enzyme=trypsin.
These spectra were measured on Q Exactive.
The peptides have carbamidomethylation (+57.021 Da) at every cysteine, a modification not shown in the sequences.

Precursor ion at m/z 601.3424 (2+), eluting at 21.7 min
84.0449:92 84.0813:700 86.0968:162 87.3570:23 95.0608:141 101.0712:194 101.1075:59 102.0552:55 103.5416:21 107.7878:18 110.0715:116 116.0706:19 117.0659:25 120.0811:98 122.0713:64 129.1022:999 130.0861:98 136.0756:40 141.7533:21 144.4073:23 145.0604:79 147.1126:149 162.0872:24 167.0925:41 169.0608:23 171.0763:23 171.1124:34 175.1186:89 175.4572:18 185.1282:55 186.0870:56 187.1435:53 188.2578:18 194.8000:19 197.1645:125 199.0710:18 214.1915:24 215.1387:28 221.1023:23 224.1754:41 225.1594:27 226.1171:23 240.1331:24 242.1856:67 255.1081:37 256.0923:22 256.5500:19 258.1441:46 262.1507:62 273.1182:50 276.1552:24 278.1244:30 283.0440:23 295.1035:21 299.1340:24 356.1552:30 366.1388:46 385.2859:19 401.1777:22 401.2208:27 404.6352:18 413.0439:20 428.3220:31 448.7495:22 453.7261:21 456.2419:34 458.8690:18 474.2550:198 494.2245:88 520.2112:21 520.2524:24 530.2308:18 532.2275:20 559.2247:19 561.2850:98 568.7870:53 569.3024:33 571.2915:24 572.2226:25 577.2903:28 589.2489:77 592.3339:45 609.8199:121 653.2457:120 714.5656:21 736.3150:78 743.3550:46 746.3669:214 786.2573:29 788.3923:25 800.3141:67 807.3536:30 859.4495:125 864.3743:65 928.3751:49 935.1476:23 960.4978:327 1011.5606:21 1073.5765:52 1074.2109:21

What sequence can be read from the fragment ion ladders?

The precursor appears at m/z 601.3424 with charge 2+; its neutral mass is 1200.670 Da.

y ladder, read from the C-terminal end, beginning with water plus a proton (19.018):
y1 147.1126: +128.0948 = K
y2 276.1552: +129.0426 = E
y4 474.2550: +198.0998 = a gap consistent with P + T
y5 561.2850: +87.0300 = S
y7 746.3669: +185.0819 = a gap consistent with A + N, or G + Q
y8 859.4495: +113.0826 = L/I
y9 960.4978: +101.0483 = T
y10 1073.5765: +113.0787 = L/I
Taking the last y ion from MH+ leaves 128.10 = K

Together the steps give KLTL<gap 185.0819>S<gap 198.0998>EK, with each open stretch written as its mass. Mass does not tell L from I, so L stands for either.

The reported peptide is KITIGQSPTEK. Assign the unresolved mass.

185.0819: GQ, 185.080 by calculation
198.0998: PT, 198.100 by calculation
Peptide mass: 1200.671 Da (calculated).

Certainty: 99%
Fragment assignments: 147.11 (y1); 276.16 (y2); 474.26 (y4); 561.29 (y5); 746.37 (y7); 859.45 (y8); 960.50 (y9); 1073.58 (y10); 242.19 (b2); 129.10 (y1-H2O); 130.09 (y1-NH3); 258.14 (y2-H2O); 456.24 (y4-H2O); 224.18 (b2-H2O); 225.16 (b2-NH3); 101.11 (a1); 214.19 (a2); 592.33 (p-H2O++); 255.11 (internal-GQS-H2O); 273.12 (internal-GQS); 84.04 (E-H2O immonium); 84.08 (K-NH3 immonium); 86.10 (L/I immonium); 101.07 (Q immonium); 102.06 (E immonium)